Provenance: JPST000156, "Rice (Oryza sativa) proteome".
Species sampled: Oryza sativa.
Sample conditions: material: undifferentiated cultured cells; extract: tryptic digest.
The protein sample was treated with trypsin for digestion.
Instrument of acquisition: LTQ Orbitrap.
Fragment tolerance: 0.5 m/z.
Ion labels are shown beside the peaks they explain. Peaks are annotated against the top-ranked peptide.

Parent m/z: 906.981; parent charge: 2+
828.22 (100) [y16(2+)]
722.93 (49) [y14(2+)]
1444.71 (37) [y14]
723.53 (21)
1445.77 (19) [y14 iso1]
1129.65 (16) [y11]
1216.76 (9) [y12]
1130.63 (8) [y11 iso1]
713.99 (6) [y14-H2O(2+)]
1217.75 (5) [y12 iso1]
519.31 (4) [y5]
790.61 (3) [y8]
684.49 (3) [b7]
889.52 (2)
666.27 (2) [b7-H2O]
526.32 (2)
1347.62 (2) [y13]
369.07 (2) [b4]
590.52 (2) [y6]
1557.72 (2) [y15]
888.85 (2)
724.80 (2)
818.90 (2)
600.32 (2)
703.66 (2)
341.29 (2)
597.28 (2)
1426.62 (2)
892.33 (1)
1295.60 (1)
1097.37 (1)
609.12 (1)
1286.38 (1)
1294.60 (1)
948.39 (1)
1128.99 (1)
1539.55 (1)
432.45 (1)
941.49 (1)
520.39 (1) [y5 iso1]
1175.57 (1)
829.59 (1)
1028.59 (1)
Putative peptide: SAPLPMSPLESLASSAVR
Estimated probability: 0.50
Other possibilities: SAPIPMSPLESLASSAVR - 0.50
Neutral mass: 1811.947 Da